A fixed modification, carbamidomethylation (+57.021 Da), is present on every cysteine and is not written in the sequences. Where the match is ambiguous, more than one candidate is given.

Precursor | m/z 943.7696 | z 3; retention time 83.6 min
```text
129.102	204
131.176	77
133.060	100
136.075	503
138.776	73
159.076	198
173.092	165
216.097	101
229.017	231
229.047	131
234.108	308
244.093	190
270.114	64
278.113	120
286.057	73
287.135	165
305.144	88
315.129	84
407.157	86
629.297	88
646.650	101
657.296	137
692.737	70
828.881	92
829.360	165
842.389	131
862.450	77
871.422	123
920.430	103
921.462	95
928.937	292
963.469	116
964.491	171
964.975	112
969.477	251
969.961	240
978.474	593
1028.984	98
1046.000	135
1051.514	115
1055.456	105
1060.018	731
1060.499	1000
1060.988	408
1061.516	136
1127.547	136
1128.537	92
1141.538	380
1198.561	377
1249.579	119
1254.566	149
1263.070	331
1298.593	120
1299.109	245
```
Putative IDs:
#1 PTGTYHGDSDLQLDRISVYYNEATGG 90%
Calculated monoisotopic mass: 2828.2889 Da
Mass error: -0.7 ppm
Explained intensity: 56%
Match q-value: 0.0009
Protein's organism: Homo sapiens
Observed mass: 2828.287 Da
Peptide ends: one end was not made by the enzyme
Annotation:
133.060 → y(2)
136.075 → immonium Y
159.076 → int TG
173.092 → int AT
216.097 → y(3)-H2O
234.108 → y(3)
244.093 → int NE
278.113 → int YN
287.135 → y(4)-H2O
305.144 → y(4)
315.129 → int NEA
407.157 → int YNE
657.296 → b(6)
828.881 → b(15)++
920.430 → b(17)-NH3++
928.937 → b(17)++
969.477 → b(18)-H2O++
969.961 → b(18)-NH3++
978.474 → b(18)++
1060.018 → b(19)++
1141.538 → b(20)++
1198.561 → b(21)++
1254.566 → b(22)-NH3++
1263.070 → b(22)++
1298.593 → b(23)++

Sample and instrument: The sample material stems from Homo sapiens. Conditions of this sample: material: frontal cortex; clinical group: Alzheimer's disease. Digest: Lys-N. Spectra from Orbitrap Eclipse, fragmentation method HCD.